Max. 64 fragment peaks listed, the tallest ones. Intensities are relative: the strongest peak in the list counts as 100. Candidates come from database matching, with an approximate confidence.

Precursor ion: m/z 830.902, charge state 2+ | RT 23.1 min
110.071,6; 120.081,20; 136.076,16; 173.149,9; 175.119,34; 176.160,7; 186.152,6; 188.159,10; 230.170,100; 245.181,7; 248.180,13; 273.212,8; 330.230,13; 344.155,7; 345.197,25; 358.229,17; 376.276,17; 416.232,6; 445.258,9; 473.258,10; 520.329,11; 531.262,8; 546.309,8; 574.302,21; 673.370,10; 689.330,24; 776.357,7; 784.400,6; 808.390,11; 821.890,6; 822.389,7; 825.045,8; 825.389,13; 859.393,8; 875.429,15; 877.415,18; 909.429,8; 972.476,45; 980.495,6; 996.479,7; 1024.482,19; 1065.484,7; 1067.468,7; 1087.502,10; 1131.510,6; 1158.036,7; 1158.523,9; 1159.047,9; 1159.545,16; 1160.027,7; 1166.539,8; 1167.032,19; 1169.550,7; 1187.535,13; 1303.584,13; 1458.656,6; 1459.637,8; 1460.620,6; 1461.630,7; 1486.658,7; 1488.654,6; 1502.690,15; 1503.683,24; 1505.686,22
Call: [+229.1629]-QSEDSTFYLGER (near certain)
Elemental formula: C69[13C]4H110N17[15N]O26 | Calculated mass: 1659.7943 Da | Explained intensity: 53% | Bonds covered: 9 of 11 | Source protein: Ceruloplasmin (CP, P00450) | Position in protein: 721-732 | Protein's organism: Homo sapiens | Neutral mass: 1659.789 Da | Order not shown by the fragments: L9-E11
Peak annotations:
110.071,6 <unassigned>; 120.081,20 <imm. F>; 136.076,16 <imm. Y>; 173.149,9 <unassigned>; 175.119,34 <y1>; 176.160,7 <unassigned>; 186.152,6 <unassigned>; 188.159,10 <unassigned>; 230.170,100 <tag ion>; 245.181,7 <unassigned>; 248.180,13 <unassigned>; 273.212,8 <unassigned>; 330.230,13 <a1>; 344.155,7 <y3-NH3>; 345.197,25 <unassigned>; 358.229,17 <b1>; 376.276,17 <unassigned>; 416.232,6 <unassigned>; 445.258,9 <b2>; 473.258,10 <unassigned>; 520.329,11 <unassigned>; 531.262,8 <unassigned>; 546.309,8 <a3>; 574.302,21 <b3>; 673.370,10 <unassigned>; 689.330,24 <b4>; 776.357,7 <b5>; 784.400,6 <y6>; 808.390,11 <unassigned>; 821.890,6 <parent-H2O²⁺>; 822.389,7 <parent-NH3²⁺>; 825.045,8 <unassigned>; 825.389,13 <unassigned>; 859.393,8 <b6-H2O>; 875.429,15 <unassigned>; 877.415,18 <b6>; 909.429,8 <unassigned>; 972.476,45 <y8>; 980.495,6 <unassigned>; 996.479,7 <a7>; 1024.482,19 <b7>; 1065.484,7 <unassigned>; 1067.468,7 <unassigned>; 1087.502,10 <y9>; 1131.510,6 <unassigned>; 1158.036,7 <unassigned>; 1158.523,9 <unassigned>; 1159.047,9 <unassigned>; 1159.545,16 <a8>; 1160.027,7 <unassigned>; 1166.539,8 <unassigned>; 1167.032,19 <unassigned>; 1169.550,7 <b8-H2O>; 1187.535,13 <b8>; 1303.584,13 <y11>; 1458.656,6 <unassigned>; 1459.637,8 <unassigned>; 1460.620,6 <unassigned>; 1461.630,7 <unassigned>; 1486.658,7 <unassigned>; 1488.654,6 <unassigned>; 1502.690,15 <unassigned>; 1503.683,24 <unassigned>; 1505.686,22 <unassigned>

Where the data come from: Sample from Homo sapiens. Experimental condition: material: vitreous humor. The digest was prepared with trypsin. Spectra from Orbitrap Exploris 480, fragmentation method HCD.